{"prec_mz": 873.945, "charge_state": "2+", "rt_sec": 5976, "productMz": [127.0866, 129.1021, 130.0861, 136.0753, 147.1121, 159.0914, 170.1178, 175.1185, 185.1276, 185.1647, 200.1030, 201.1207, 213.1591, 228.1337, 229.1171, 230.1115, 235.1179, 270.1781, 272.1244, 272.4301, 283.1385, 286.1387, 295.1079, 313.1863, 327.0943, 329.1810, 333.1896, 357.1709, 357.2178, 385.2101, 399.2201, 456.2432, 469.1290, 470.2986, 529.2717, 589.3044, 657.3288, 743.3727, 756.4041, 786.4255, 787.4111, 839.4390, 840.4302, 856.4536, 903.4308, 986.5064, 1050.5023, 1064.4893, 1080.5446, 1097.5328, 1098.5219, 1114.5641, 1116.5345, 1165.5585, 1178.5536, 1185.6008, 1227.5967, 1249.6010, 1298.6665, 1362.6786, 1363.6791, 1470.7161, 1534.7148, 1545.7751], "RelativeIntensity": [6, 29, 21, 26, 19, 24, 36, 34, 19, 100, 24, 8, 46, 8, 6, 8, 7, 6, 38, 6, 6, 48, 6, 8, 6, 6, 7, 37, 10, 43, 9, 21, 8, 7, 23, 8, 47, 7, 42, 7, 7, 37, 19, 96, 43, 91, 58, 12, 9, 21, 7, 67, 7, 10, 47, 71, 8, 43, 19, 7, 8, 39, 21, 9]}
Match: IVGDLAQFM(+15.99)VQN(-17.03)GLSR (prob. 65%); or anything else (prob. 35%)
Identified fragments: {"a2+": 185.1647, "y9-CH4SO+": 986.5064, "y11-CH4SO+": 1185.6008, "y10-CH4SO+": 1114.5641, "y9+": 1050.5023, "int GDL": 286.1387, "y6+": 657.3288, "y10+": 1178.5536, "b2+": 213.1591, "y11+": 1249.6010, "y8+": 903.4308, "b4+": 385.2101, "y7+": 756.4041, "int VGD": 272.1244, "y8-CH4SO+": 839.4390, "y1+": 175.1185, "y5+": 529.2717, "y14+": 1534.7148, "y3-H2O+": 357.2178, "y12+ isotope": 1363.6791, "int LAQ": 313.1863, "y12+": 1362.6786, "b3+": 270.1781}

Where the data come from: Material from Homo sapiens was analysed. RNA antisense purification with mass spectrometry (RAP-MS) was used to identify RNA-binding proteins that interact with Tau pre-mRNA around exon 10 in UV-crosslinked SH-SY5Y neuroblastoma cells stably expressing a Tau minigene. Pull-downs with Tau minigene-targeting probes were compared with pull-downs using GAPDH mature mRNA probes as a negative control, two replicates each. Experimental condition: strain: SH-SY5Y; material: cells; genotype: stably expressing Tau minigene; treatment: Tau minigene pre-mRNA probe pull-down; extract: RNA antisense purification after UV crosslinking. Proteolysis: trypsin. Mass spectrometer: Q Exactive HF. Fragmentation method: HCD.